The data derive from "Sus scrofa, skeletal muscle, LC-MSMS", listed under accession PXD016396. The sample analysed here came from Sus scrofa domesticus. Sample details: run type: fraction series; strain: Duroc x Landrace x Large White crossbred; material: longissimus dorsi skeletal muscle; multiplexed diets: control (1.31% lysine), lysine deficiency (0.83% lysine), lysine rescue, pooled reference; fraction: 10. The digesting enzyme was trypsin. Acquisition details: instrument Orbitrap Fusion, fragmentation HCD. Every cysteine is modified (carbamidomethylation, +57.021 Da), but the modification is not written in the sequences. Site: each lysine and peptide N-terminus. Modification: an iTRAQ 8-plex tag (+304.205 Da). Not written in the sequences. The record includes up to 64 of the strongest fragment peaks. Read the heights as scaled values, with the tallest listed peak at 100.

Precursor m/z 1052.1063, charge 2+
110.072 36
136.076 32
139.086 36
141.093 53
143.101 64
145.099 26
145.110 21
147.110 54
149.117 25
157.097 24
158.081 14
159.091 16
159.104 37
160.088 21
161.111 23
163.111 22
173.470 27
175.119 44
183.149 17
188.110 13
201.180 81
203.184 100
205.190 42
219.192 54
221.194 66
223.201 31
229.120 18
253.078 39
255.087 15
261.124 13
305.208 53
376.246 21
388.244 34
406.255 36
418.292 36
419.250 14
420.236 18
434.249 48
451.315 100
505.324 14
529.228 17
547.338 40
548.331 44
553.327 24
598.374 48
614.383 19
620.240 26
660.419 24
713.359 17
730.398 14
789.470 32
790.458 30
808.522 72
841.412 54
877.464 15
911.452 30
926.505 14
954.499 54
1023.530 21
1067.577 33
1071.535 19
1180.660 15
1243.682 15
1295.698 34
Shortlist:
* TFCQLILDPIFK	99%
Backbone bonds with an ion: 10 of 11 | Measured neutral mass: 2102.198 Da
Marked peaks:
  451.315 y1
  808.522 y4
  841.412 b4
  954.499 b5
  598.374 y2
  406.255 b1
  1295.698 b8
  1067.577 b6
  553.327 b2
  713.359 b3
  1180.660 b7
  926.505 a5